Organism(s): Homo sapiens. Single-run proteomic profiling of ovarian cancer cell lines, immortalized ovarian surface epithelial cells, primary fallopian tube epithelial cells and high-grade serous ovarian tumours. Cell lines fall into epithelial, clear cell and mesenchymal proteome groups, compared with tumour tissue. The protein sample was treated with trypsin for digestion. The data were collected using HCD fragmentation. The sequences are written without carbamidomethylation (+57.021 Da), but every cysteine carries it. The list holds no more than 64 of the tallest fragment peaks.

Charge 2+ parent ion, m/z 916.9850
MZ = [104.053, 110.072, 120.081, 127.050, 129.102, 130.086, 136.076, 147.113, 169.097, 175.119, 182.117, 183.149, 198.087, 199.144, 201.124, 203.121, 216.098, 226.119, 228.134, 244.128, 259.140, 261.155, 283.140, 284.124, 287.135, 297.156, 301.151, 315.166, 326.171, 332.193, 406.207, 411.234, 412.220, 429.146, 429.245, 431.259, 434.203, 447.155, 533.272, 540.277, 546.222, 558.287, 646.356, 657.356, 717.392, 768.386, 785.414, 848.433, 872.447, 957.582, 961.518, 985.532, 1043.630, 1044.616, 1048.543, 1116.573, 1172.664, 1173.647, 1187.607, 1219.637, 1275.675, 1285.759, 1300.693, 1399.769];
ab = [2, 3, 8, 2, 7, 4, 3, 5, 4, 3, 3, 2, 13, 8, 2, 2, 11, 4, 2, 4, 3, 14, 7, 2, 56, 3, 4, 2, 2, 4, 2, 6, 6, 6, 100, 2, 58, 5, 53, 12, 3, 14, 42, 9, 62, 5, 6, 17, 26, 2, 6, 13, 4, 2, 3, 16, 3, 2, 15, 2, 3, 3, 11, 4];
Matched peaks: y1 +K 147.113; y2 +N 261.155; y3 +A 332.193; y4 +P 429.245; y5 +E 558.287; y6 +V 657.356; y7 +Q 785.414; y8 +S 872.447; y9 +L 985.532; y10 +M 1116.573; y11 +A 1187.607; y12 +L 1300.693; y13 +V 1399.769; b2 +[+43.0058]-TA 216.098; b3 +A 287.135; b4 +F 434.203; b5 +V 533.272; b6 +L 646.356; b7 +A 717.392; b8 +M 848.433; b9 +L 961.518; b10 +S 1048.543; b12 +QV 1275.675; y1-H2O 129.102; y1-NH3 130.086; y2-NH3 244.128; y3-NH3 315.166; y4-H2O 411.234; y4-NH3 412.220; y5-H2O 540.277; y7-NH3 768.386; b2-H2O 198.087; a3 259.140; a4 406.207; int(PA) 169.097; int(LS) 201.124; int(QV) 228.134; int(PAN) 283.140; int(VEP) 326.171; Imm-M 104.053; Imm-F 120.081
Sequence: [+43.0058]-TAAFVLAMLSQVEPANK, firm
Mods: carbamylation on the N-terminus
Elemental formula: C81H133N21O25S
Calculated mass: 1831.9502 Da
Precursor error: +2.9 ppm
Bonds covered: 15 of 16
Neutral mass: 1831.955 Da